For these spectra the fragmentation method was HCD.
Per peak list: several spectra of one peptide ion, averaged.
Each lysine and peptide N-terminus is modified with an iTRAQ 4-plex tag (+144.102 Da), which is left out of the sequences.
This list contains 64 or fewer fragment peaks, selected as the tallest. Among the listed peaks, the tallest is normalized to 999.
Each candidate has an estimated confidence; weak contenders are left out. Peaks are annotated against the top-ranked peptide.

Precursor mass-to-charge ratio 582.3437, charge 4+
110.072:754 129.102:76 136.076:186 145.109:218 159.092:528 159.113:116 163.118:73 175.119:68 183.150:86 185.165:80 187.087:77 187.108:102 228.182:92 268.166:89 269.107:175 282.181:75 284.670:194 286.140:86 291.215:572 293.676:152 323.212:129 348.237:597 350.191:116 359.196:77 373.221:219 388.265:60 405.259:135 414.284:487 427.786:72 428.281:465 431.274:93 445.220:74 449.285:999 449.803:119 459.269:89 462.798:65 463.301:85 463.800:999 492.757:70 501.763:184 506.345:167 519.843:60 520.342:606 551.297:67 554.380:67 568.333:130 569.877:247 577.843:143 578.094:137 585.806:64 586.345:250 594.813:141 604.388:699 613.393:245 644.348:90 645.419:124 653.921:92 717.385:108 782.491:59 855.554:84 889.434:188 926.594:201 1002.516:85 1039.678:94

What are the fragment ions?
291.22: y1 +K | 348.24: y2 +G | 449.29: y3 +T | 586.35: y4 +H | 293.68: y4^2+ | 717.39: y5 +M | 359.20: y5^2+ | 889.43: y7 +GD | 445.22: y7^2+ | 1002.52: y8 +L | 501.76: y8^2+ | 551.30: y9^2+ +V | 594.81: y10^2+ +S | 644.35: y11^2+ +V | 373.22: b2 +ID | 645.42: b3 +K | 323.21: b3^2+ | 855.55: b5 +PI | 428.28: b5^2+ | 926.59: b6 +A | 463.80: b6^2+ | 1039.68: b7 +I | 520.34: b7^2+ | 569.88: b8^2+ +V | 613.39: b9^2+ +S | 431.27: y3-H2O | 568.33: y4-H2O | 284.67: y4-H2O^2+ | 350.19: y5-H2O^2+ | 492.76: y8-H2O^2+ | 585.81: y10-H2O^2+ | 604.39: b9-H2O^2+ | 653.92: b10-H2O^2+ | 577.84: prec-H2O^4+ | 578.09: prec-NH3^4+ | 159.11: int VS-CO | 187.11: int VS | 269.11: int MH | 282.18: int PIA | 286.14: int LGD | 554.38: int KPIA | 110.07: immonium H | 145.11: intact tag

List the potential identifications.
  IDKPIAIVSVLGDMHTGK 0.99

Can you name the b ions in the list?
b2, b3, b5, b6, b7, b8 and b9.

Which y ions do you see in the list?
y1, y2, y3, y4, y5, y7, y8, y9, y10 and y11.

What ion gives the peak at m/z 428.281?
The peak at m/z 428.281 belongs to b5^2+, i.e. the first 5 residues (IDKPI), charge 2+.